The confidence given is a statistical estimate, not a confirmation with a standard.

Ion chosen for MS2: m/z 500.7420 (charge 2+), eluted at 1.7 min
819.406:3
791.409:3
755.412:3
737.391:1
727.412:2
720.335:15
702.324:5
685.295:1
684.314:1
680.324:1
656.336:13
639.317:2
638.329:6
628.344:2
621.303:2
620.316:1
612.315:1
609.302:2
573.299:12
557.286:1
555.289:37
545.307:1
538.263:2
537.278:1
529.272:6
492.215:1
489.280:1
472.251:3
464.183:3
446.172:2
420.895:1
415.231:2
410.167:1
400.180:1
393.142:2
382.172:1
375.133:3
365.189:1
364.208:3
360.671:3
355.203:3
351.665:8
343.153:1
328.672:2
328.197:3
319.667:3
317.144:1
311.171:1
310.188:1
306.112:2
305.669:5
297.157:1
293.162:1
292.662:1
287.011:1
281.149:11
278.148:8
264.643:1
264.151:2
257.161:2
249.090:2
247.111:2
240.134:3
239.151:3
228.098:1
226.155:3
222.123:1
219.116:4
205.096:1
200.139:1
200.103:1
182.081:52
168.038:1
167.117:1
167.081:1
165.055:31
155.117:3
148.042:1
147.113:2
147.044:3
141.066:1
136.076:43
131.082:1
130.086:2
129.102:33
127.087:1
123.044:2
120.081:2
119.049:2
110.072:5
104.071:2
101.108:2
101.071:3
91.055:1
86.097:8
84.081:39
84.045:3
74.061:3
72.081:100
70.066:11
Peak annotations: imm(V) 72.08, imm(T) 74.06, imm(Q-17) 84.05, imm(K-17) 84.08, imm(Q) 101.07, a1 101.11, imm(Y) 136.08, y1 182.08, internal-QA 200.10, internal-M[+15.9949]V-28 219.12, b2-18 239.15, b2-17 240.13, internal-M[+15.9949]V 247.11, internal-TM[+15.9949] 249.09, b2 257.16, b6-18(2+) 278.15, y2 281.15, internal-GTM[+15.9949] 306.11, b3-18 310.19, b3-17 311.17, internal-ASGT 317.14, b3 328.20, b7-18(2+) 351.67, b7(2+) 360.67, internal-SGTM[+15.9949] 393.14, b4 415.23, b5 472.25, a6 545.31, b6-18 555.29, b6 573.30, b7-64 656.34, y7-64 680.32, b7-18 702.32, b7 720.34, a8 791.41, b8 819.41
Candidate: KQASGTM[+15.9949]VY
Estimated probability: 99%
Mods: oxidation on M7
Elemental formula: C42H69N11O15S
Calculated monoisotopic mass: 999.4695 Da
Precursor error: -0.1 ppm
Cleavages seen: 7 of 8
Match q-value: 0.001
Protein's organism: Homo sapiens
Neutral mass: 999.469 Da

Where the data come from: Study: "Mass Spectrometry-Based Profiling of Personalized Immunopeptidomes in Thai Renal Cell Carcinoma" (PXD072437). Taxonomy: Homo sapiens. Sample conditions: material: kidney tumour tissue; clinical group: renal cell carcinoma; extract: HLA class I immunopeptides (W6/32 immunoprecipitation); fraction: 11. Sample preparation did not include digestion with a protease. Data acquired on Q Exactive HF.